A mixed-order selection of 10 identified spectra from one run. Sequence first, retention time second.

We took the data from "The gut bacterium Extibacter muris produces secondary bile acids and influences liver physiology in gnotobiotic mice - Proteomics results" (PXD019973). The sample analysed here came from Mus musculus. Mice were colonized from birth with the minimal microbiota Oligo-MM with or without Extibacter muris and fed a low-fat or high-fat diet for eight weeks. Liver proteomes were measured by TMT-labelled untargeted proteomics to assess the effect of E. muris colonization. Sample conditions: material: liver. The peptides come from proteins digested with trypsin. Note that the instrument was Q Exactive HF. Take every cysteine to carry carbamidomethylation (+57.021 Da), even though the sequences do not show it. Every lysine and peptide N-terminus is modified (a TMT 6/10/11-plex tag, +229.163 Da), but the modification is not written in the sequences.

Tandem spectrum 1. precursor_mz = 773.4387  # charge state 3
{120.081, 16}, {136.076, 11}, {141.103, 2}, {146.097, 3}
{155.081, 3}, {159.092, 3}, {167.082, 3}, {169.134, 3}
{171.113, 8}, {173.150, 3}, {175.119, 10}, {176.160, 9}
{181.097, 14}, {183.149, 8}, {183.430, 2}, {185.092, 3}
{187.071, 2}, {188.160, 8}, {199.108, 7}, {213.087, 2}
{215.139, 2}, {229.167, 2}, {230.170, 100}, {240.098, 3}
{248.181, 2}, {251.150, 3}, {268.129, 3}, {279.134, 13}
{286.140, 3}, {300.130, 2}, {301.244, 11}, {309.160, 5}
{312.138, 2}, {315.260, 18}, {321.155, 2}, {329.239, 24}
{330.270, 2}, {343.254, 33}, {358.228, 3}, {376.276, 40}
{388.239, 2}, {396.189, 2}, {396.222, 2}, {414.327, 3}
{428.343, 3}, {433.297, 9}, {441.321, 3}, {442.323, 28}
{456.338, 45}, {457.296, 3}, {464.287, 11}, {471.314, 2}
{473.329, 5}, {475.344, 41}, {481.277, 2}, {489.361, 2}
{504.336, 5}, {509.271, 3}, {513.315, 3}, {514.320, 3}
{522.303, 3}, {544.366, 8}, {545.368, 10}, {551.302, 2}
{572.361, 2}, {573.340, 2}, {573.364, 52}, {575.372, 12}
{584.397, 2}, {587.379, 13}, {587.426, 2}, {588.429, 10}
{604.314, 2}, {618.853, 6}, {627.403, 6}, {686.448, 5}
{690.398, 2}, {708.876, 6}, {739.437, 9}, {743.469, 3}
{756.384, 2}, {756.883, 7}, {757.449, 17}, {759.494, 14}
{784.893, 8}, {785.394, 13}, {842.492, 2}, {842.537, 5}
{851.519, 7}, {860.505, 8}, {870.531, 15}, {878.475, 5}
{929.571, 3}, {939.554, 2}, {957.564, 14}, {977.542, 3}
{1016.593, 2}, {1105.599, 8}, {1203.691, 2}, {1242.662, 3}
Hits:
1. VLMPSLSPTM(ox)EQGNIVK	strong
Fragment assignments: 230.170 is whole tag, 268.129 is internal SPT-H2O, 286.140 is internal SPT, 300.130 is internal QGN, 301.244 is a1, 329.239 is b1, 376.276 is y1, 414.327 is a2, 442.323 is b2, 475.344 is y2, 545.368 is a3, 573.364 is b3, 588.429 is y3, 739.437 is b5-H2O, 757.449 is b5, 759.494 is y5, 842.537 is a6, 870.531 is b6, 929.571 is a7, 939.554 is b7-H2O, 957.564 is b7, 1016.593 is y7
Retention time: 91.2 min

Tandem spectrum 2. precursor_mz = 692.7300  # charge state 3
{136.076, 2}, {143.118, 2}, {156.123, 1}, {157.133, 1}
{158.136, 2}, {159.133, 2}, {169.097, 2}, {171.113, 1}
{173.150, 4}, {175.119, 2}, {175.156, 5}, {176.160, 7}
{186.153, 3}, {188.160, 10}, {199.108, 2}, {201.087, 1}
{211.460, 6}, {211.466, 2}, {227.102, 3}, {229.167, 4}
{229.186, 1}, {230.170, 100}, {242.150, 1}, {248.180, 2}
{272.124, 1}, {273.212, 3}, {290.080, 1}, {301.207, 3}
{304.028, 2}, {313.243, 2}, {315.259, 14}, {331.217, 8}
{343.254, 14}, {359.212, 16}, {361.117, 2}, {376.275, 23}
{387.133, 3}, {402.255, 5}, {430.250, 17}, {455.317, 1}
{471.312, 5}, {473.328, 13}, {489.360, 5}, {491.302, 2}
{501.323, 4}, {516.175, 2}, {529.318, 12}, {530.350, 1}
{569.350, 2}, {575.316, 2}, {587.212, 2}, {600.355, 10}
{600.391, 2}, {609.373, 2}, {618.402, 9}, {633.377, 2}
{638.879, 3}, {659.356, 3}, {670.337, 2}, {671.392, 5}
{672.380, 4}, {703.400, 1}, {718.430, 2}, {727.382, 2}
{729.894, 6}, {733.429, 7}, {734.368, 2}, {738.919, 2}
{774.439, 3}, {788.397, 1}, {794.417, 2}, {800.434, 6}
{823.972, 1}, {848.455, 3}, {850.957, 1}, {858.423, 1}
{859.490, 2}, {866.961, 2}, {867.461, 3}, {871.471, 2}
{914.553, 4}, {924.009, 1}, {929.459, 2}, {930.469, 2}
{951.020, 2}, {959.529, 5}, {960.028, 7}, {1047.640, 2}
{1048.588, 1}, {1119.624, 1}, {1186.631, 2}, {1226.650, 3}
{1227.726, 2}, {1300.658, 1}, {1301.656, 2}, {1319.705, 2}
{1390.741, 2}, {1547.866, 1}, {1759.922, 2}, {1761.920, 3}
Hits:
1. EAVAAEAKDDELK	very strong
Fragment assignments: 230.170 is whole tag, 242.150 is internal AVA, 272.124 is internal AAE, 331.217 is a1, 359.212 is b1, 376.275 is y1, 402.255 is a2, 430.250 is b2, 489.360 is y2, 501.323 is a3, 529.318 is b3, 600.355 is b4, 600.391 is y3-H2O, 618.402 is y3, 638.879 is y7^2, 659.356 is internal AKDD, 671.392 is b5, 672.380 is b9^2, 703.400 is y8^2, 729.894 is b10^2, 733.429 is y4, 738.919 is y9^2, 774.439 is y10^2, 794.417 is b11^2, 800.434 is b6, 823.972 is y11^2, 848.455 is y5, 850.957 is b12^2, 859.490 is y12^2, 871.471 is b7, 1547.866 is y10
Retention time: 55.4 min

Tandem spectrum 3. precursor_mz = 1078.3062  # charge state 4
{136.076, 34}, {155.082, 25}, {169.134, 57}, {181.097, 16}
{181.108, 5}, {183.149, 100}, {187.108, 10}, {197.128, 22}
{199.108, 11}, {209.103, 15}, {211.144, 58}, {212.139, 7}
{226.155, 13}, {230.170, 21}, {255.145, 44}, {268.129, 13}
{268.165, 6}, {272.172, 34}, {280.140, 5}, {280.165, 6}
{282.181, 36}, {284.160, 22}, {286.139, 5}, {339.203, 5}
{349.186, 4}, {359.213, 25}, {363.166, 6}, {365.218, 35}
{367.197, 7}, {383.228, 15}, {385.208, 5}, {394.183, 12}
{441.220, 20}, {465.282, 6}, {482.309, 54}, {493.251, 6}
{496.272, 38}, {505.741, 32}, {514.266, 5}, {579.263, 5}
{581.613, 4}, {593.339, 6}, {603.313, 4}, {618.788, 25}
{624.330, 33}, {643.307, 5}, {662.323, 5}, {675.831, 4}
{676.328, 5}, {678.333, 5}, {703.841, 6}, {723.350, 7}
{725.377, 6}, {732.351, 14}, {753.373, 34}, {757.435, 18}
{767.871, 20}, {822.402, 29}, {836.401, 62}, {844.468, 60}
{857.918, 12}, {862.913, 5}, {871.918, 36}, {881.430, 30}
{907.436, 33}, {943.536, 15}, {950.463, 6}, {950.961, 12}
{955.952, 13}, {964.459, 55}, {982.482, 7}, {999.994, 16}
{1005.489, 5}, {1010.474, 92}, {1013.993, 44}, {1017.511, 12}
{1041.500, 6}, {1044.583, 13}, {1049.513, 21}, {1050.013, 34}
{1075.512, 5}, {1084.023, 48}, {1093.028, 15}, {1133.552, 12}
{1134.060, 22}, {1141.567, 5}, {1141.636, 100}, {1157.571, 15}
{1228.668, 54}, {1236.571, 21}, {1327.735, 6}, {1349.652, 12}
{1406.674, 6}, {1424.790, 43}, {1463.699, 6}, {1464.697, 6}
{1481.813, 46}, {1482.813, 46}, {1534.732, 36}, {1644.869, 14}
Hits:
1. EHQEQEPELGGAHAANVASVPIATYGPVSPTVSFQPLPR	very strong
Fragment assignments: 136.076 is immonium Y, 155.082 is internal GP, 169.134 is internal VP-CO, 181.097 is internal PT-H2O, 181.108 is internal AH-CO, 183.149 is internal PI-CO, 187.108 is internal SV, 197.128 is internal VP, 199.108 is internal PT, 209.103 is internal AH, 211.144 is internal PI, 230.170 is whole tag, 255.145 is y2-NH3, 268.129 is internal SPT-H2O, 272.172 is y2, 280.140 is internal AHA, 282.181 is internal PIA, 284.160 is internal SVP, 286.139 is internal SPT, 339.203 is internal QPL, 359.213 is b1, 363.166 is internal SFQ, 383.228 is internal PIAT, 385.208 is internal VSPT, 394.183 is internal HAAN, 441.220 is b5^2, 465.282 is y4-NH3, 482.309 is y4, 496.272 is b2, 505.741 is b6^2, 581.613 is b14^3, 593.339 is y5-NH3, 603.313 is internal PIATYG, 618.788 is b8^2, 624.330 is b3, 643.307 is b16^3, 676.328 is b17^3, 703.841 is b10^2, 723.350 is b11-H2O^2, 725.377 is a4, 732.351 is b11^2, 753.373 is b4, 757.435 is y6, 767.871 is b12^2, 836.401 is b13^2, 844.468 is y7, 862.913 is b14-H2O^2, 871.918 is b14^2, 881.430 is b5, 907.436 is b15^2, 943.536 is y8, 955.952 is b16-NH3^2, 964.459 is b16^2, 982.482 is a6, 1010.474 is b6, 1013.993 is b17^2, 1044.583 is y9, 1049.513 is b18^2, 1050.013 is b18^2 13C, 1084.023 is b19-H2O^2, 1093.028 is b19^2, 1133.552 is b20-H2O^2, 1134.060 is b20-H2O^2 13C, 1141.636 is y10, 1228.668 is y11, 1236.571 is b8, 1327.735 is y12, 1349.652 is b9, 1406.674 is b10, 1424.790 is y13, 1463.699 is b11, 1464.697 is b11 13C, 1481.813 is y14, 1482.813 is y14 13C, 1534.732 is b12, 1644.869 is y15
Retention time: 83.2 min

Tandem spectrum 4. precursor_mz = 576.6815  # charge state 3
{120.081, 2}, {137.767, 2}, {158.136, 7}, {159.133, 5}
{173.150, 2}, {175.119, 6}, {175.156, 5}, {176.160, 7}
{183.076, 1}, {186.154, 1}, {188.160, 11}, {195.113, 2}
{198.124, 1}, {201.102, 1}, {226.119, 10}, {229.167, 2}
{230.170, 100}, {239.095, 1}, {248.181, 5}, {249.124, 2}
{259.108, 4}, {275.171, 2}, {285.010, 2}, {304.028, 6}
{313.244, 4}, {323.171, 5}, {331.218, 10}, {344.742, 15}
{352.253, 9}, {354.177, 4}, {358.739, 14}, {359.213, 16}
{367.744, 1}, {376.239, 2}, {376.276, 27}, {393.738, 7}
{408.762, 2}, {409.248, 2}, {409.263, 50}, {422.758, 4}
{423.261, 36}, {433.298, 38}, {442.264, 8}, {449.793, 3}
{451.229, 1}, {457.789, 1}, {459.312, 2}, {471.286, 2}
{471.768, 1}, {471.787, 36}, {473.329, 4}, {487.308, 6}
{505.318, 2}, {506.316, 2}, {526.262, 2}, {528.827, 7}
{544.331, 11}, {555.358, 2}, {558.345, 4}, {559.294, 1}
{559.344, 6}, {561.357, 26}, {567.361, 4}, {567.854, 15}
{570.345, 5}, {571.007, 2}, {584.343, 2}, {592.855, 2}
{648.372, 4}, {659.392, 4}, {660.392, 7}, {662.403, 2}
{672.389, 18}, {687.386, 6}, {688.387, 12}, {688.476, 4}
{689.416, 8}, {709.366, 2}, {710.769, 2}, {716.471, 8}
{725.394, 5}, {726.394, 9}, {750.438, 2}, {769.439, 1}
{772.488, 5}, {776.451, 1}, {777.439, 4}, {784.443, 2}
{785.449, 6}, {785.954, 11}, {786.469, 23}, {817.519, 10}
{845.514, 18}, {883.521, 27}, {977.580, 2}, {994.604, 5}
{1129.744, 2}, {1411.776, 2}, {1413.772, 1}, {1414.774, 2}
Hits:
1. EKEPPQQGK	very strong
Fragment assignments: 195.113 is internal PP, 198.124 is internal PQ-CO, 226.119 is internal PQ, 230.170 is whole tag, 323.171 is internal PPQ, 331.218 is a1, 354.177 is internal PQQ, 358.739 is b2^2, 359.213 is b1, 376.276 is y1, 393.738 is y5^2, 423.261 is b3^2, 433.298 is y2, 442.264 is y6^2, 451.229 is internal PPQQ, 459.312 is internal KE-CO, 471.787 is b4^2, 487.308 is internal KE, 544.331 is y3-NH3, 561.357 is y3, 571.007 is precursor-NH3^3, 584.343 is b6^2, 648.372 is b7^2, 672.389 is y4-NH3, 688.476 is a2, 689.416 is y4, 716.471 is b2, 769.439 is y5-NH3, 786.469 is y5, 817.519 is a3, 845.514 is b3, 883.521 is y6
Retention time: 32.0 min

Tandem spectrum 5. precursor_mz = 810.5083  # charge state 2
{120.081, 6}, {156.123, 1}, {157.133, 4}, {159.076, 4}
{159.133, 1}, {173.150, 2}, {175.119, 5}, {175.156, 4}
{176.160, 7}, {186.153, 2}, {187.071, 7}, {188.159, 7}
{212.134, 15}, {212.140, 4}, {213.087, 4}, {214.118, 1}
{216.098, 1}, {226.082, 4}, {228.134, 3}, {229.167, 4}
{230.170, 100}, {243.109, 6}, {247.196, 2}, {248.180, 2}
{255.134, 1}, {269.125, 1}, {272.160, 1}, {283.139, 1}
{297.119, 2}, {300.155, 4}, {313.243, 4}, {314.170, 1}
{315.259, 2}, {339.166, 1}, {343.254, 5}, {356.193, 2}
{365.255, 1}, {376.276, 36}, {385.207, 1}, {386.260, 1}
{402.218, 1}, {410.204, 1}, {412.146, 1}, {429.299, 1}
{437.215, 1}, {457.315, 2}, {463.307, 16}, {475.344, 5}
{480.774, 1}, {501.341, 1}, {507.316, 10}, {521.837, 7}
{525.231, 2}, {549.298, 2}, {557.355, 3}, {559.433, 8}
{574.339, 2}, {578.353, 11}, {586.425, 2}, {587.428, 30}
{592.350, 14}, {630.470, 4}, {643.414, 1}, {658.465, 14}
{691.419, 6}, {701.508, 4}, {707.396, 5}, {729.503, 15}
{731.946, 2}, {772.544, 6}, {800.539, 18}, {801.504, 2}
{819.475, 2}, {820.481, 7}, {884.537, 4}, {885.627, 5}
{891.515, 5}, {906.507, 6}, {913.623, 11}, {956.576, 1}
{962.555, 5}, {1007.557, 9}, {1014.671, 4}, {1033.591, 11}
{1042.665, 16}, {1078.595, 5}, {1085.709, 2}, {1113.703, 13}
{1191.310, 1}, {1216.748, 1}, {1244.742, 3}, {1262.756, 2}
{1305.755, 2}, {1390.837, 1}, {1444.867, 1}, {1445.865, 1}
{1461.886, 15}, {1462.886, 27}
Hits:
1. KAAALEAMK	very strong
Fragment assignments: 214.118 is internal AAA, 230.170 is whole tag, 314.170 is internal ALE, 376.276 is y1, 385.207 is internal AALE, 457.315 is b5^2, 507.316 is y2, 521.837 is b6^2, 557.355 is b7^2, 559.433 is a1, 578.353 is y3, 587.428 is b1, 630.470 is a2, 658.465 is b2, 701.508 is a3, 707.396 is y4, 729.503 is b3, 772.544 is a4, 800.539 is b4, 801.504 is precursor-H2O^2, 820.481 is y5, 885.627 is a5, 891.515 is y6, 913.623 is b5, 962.555 is y7, 1014.671 is a6, 1033.591 is y8, 1042.665 is b6, 1085.709 is a7, 1113.703 is b7, 1216.748 is a8, 1244.742 is b8
Retention time: 56.5 min

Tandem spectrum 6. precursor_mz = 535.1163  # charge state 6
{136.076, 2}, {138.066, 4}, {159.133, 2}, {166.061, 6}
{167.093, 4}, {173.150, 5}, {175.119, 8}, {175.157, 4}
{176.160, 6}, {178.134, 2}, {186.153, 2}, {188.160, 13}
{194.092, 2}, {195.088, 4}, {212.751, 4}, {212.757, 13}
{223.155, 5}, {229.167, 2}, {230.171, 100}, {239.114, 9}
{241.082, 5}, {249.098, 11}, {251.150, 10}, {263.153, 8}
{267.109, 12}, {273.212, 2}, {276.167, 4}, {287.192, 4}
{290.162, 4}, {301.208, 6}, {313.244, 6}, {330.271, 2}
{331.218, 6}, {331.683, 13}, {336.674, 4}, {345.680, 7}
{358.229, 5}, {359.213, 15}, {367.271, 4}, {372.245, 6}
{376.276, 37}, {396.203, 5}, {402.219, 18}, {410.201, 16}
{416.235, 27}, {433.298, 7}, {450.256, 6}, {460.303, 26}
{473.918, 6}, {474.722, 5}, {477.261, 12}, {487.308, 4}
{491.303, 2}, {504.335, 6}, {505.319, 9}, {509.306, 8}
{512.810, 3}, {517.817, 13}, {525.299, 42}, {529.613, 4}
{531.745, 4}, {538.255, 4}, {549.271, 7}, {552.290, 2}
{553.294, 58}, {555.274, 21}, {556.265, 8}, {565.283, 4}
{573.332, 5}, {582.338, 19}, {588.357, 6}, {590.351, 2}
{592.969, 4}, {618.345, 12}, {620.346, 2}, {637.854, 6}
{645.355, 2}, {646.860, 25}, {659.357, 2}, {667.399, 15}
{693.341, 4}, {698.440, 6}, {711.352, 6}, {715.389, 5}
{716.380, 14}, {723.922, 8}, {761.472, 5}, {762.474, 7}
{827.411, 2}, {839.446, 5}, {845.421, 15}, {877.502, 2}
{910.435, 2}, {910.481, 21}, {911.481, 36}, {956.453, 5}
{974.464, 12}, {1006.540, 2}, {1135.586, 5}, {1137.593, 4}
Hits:
1. EGHHEEGGKEDLHEEDGKEK	very strong
Fragment assignments: 167.093 is internal GH-CO, 195.088 is internal GH, 223.155 is internal LH-CO, 230.171 is whole tag, 239.114 is internal HE-CO, 249.098 is internal HE-H2O, 251.150 is internal LH, 267.109 is internal HE, 331.218 is a1, 336.674 is b4-H2O^2, 345.680 is b4^2, 359.213 is b1, 376.276 is y1, 410.201 is b5^2, 416.235 is b2, 460.303 is y4^2, 473.918 is b9^3, 474.722 is b6^2, 477.261 is y8^3, 487.308 is y2-H2O, 505.319 is y2, 509.306 is y5-NH3^2, 517.817 is y5^2, 525.299 is a3, 531.745 is b8^2, 553.294 is b3, 555.274 is b11^3, 573.332 is y6-H2O^2, 582.338 is y6^2, 592.969 is b12^3, 637.854 is y7-H2O^2, 646.860 is y7^2, 659.357 is internal GKED, 715.389 is y8^2, 839.446 is y16^3
Retention time: 32.8 min

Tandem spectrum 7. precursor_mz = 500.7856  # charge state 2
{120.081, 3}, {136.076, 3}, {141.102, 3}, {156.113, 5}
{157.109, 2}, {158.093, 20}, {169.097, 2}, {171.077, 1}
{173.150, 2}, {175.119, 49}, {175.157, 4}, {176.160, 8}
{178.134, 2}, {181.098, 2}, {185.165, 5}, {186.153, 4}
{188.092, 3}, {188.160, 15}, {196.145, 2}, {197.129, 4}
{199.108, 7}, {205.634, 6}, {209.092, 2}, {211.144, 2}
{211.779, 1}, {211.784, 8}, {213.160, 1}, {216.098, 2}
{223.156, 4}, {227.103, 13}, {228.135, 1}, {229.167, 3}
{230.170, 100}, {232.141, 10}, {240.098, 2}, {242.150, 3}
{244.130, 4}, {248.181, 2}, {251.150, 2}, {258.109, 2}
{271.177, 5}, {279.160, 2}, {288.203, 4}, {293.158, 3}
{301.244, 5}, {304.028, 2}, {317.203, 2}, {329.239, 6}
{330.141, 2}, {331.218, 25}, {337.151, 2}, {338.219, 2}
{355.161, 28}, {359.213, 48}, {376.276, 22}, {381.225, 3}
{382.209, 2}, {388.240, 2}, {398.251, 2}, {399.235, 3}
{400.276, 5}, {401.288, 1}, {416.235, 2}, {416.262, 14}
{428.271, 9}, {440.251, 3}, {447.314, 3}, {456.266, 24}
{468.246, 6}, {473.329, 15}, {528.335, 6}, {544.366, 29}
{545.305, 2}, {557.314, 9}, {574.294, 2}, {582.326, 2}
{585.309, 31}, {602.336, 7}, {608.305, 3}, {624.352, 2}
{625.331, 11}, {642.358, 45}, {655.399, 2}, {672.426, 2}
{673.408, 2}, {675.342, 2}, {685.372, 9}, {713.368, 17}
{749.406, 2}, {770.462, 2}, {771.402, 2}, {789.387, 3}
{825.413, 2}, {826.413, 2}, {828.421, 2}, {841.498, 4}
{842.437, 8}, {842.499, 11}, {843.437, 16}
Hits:
1. EPEALGR	strong
Fragment assignments: 157.109 is y1-H2O, 158.093 is y1-NH3, 175.119 is y1, 230.170 is whole tag, 232.141 is y2, 242.150 is internal ALG, 331.218 is a1, 359.213 is b1, 398.251 is y4-H2O, 399.235 is y4-NH3, 416.262 is y4, 428.271 is a2, 456.266 is b2, 468.246 is internal PEALG, 545.305 is y5, 557.314 is a3, 585.309 is b3, 624.352 is y6-H2O, 625.331 is y6-NH3, 642.358 is y6
Retention time: 33.1 min

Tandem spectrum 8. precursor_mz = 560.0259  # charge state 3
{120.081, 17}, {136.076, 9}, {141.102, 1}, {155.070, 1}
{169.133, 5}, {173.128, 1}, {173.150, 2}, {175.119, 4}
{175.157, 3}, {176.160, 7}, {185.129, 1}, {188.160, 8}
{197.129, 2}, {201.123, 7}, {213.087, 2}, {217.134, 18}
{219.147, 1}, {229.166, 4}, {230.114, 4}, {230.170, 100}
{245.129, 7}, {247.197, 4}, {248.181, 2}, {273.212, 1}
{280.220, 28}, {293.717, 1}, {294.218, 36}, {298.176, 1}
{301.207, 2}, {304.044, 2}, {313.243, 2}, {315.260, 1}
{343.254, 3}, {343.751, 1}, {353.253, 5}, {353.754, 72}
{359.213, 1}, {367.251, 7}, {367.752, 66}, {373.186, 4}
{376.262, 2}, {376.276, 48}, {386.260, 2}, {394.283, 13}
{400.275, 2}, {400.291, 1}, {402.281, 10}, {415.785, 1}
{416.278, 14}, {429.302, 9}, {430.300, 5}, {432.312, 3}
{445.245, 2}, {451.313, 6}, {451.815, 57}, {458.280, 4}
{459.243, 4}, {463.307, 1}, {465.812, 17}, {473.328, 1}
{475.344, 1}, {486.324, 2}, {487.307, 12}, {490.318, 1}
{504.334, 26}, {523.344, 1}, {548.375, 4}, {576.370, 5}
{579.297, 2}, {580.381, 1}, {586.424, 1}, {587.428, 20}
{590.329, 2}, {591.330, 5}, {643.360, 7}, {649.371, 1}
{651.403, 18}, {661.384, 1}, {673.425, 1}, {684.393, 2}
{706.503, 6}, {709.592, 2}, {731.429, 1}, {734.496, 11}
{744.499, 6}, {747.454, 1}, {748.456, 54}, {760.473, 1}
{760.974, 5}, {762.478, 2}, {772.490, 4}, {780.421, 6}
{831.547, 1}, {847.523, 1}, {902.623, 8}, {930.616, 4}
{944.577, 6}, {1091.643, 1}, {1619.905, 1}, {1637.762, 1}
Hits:
1. KFPVPFQK	very strong
Fragment assignments: 120.081 is immonium F, 169.133 is internal PV-CO, 197.129 is internal PV, 217.134 is internal FP-CO, 230.170 is whole tag, 245.129 is internal FP, 294.218 is b1^2, 367.752 is b2^2, 373.186 is internal PFQ, 376.276 is y1, 416.278 is b3^2, 465.812 is b4^2, 486.324 is y2-H2O, 487.307 is y2-NH3, 504.334 is y2, 587.428 is b1, 651.403 is y3, 706.503 is a2, 731.429 is y4-NH3, 734.496 is b2, 748.456 is y4, 831.547 is b3, 847.523 is y5, 902.623 is a4, 930.616 is b4, 944.577 is y6, 1091.643 is y7
Retention time: 70.5 min

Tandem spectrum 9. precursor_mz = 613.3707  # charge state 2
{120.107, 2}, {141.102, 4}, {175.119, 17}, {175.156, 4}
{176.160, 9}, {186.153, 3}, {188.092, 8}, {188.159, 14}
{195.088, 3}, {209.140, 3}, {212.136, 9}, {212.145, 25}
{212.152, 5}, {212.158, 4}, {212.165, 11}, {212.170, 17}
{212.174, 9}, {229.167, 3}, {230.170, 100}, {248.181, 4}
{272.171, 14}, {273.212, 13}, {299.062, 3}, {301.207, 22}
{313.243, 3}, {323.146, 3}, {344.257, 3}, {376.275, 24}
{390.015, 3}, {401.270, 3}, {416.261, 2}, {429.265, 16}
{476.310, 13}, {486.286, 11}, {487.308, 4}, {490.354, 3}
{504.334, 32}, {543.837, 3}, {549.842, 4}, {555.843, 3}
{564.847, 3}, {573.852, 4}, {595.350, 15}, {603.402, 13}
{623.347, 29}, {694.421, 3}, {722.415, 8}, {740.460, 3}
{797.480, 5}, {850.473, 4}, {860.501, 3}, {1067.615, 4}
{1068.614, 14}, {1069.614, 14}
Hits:
1. AQGHVQK	strong
Fragment assignments: 230.170 is whole tag, 273.212 is a1, 301.207 is b1, 323.146 is internal QGH, 376.275 is y1, 401.270 is a2, 429.265 is b2, 486.286 is b3, 487.308 is y2-NH3, 504.334 is y2, 595.350 is a4, 603.402 is y3, 623.347 is b4, 694.421 is a5, 722.415 is b5, 740.460 is y4, 797.480 is y5, 850.473 is b6
Retention time: 21.5 min

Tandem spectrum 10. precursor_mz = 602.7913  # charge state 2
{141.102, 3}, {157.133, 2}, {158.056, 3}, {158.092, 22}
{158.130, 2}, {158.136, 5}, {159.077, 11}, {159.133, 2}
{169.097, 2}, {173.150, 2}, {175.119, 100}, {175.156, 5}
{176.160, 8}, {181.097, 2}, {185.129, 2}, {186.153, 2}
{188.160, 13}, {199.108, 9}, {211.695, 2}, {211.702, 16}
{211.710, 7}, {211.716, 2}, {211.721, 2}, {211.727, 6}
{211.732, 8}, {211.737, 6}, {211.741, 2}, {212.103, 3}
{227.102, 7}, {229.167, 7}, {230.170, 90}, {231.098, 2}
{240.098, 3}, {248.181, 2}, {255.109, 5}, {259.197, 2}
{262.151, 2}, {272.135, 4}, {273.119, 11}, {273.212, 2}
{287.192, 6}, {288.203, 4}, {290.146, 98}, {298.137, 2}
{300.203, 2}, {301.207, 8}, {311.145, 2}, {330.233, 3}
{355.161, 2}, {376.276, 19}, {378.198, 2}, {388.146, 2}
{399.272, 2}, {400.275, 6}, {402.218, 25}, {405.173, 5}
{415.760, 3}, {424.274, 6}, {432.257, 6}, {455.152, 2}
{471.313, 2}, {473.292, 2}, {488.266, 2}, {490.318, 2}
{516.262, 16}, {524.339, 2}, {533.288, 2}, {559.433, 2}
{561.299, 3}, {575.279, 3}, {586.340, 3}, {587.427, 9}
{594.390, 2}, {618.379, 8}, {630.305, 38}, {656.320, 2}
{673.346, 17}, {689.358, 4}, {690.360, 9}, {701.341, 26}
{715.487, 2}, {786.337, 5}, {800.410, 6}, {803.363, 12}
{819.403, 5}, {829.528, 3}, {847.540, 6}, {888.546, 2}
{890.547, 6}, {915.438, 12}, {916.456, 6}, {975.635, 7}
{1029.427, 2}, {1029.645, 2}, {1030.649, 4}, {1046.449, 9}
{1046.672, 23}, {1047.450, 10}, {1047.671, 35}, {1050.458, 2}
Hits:
1. GDNNAVDDR	very strong
Fragment assignments: 158.092 is y1-NH3, 175.119 is y1, 230.170 is whole tag, 259.197 is a1, 272.135 is y2-H2O, 273.119 is y2-NH3, 287.192 is b1, 290.146 is y2, 388.146 is y3-NH3, 402.218 is b2, 405.173 is y3, 488.266 is a3, 516.262 is b3, 575.279 is y5, 630.305 is b4, 673.346 is a5, 701.341 is b5, 786.337 is y7-NH3, 800.410 is b6, 803.363 is y7, 915.438 is b7
Retention time: 21.6 min